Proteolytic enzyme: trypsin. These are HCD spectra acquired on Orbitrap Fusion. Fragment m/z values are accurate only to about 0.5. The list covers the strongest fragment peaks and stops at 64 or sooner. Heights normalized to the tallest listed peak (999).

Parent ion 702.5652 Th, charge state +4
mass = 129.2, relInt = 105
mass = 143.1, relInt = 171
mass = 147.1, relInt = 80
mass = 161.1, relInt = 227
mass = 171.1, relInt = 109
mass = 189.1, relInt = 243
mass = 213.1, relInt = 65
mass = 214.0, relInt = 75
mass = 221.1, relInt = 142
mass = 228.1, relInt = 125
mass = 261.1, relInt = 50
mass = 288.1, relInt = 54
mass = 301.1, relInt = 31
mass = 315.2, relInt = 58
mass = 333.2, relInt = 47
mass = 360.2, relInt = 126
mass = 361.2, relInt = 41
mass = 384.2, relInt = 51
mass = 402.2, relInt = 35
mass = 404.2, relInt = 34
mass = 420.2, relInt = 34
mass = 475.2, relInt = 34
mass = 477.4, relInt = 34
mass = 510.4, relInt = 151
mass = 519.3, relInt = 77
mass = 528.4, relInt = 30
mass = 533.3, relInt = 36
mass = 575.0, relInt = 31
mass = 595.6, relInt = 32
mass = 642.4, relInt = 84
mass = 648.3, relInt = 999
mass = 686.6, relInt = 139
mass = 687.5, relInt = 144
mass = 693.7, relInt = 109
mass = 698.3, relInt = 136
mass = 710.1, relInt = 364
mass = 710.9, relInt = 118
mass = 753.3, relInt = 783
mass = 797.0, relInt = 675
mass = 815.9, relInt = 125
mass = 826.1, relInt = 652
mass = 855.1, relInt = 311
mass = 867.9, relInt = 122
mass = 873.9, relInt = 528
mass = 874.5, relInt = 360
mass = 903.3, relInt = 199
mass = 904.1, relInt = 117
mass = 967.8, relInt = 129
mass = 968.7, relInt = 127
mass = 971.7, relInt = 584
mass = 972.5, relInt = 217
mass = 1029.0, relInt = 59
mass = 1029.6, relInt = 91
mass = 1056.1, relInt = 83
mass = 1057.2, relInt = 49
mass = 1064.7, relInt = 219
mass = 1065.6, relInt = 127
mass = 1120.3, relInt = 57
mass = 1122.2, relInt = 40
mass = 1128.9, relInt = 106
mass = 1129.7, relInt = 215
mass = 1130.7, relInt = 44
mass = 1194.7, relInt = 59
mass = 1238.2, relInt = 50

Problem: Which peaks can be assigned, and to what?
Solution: y1 +K = 147.1; y4 +VCQ = 477.4; y8++ = 510.4; y16++ = 971.7; y16+++ = 648.3; y17++ +D = 1029.0; y17+++ = 686.6; y18++ +A = 1064.7; y18+++ = 710.1; y19++ +E = 1128.9; y19+++ = 753.3; y20++ +M = 1194.7; y20+++ = 797.0; y21++ +S = 1238.2; y21+++ = 826.1; y22+++ +S = 855.1; y23+++ +G = 873.9; b2 +TS = 189.1; b4 +GS = 333.2; b5 +S = 420.2; y1-H2O = 129.2; y3-H2O = 360.2; b2-H2O = 171.1; b3-H2O = 228.1; b4-H2O = 315.2; b5-H2O = 402.2; b6-H2O = 533.3; a2 = 161.1; precursor-H2O++++ = 698.3

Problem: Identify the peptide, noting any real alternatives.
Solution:
1) TSGSSMEADPNARPEEEARWEVCQK (confident, 99%)

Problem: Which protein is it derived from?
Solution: NEDD4-binding protein 3 (N4bp3, Q8C7U1), residues 342 to 366.